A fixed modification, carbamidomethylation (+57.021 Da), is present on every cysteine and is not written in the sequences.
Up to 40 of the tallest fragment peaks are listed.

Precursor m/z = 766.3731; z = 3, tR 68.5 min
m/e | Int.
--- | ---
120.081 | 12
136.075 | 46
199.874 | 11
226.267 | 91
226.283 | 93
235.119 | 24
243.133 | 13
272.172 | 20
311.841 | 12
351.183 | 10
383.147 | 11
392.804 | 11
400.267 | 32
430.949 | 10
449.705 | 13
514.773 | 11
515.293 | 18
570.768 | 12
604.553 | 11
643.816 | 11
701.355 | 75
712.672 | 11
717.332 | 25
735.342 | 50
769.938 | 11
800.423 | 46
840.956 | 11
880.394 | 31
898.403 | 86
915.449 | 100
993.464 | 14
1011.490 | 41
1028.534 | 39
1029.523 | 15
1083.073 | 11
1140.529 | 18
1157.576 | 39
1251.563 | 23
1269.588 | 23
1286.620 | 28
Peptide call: HPNADSLYLEEIDVGEDKPR, probability 99%
Theoretical neutral mass: 2296.0972 Da; Backbone bonds with an ion: 12 of 19; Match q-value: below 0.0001; Species: Chlamydomonas reinhardtii
Ion assignments:
y8: 915.449
b8: 898.403
y6: 701.355
b7: 735.342
Imm-Y: 136.075
y7: 800.423
b9: 1011.490
y9: 1028.534
y10: 1157.576
y3: 400.267
b8-H2O: 880.394
y11: 1286.620
b7-H2O: 717.332
b2: 235.119
b11-H2O: 1251.563
y2: 272.172
y4: 515.293
b10: 1140.529
b8^2+: 449.705
int(LE): 243.133
b10^2+: 570.768
y9^2+: 514.773
y11^2+: 643.816
y6^2+: 351.183

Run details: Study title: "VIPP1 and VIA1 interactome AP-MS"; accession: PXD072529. Organisms in this study: Synechocystis sp. PCC 6803 and Chlamydomonas reinhardtii. The sample: extract: co-immunoprecipitation eluate, in-gel trypsin digest. The enzyme used for digestion was trypsin. Ions fragmented via HCD.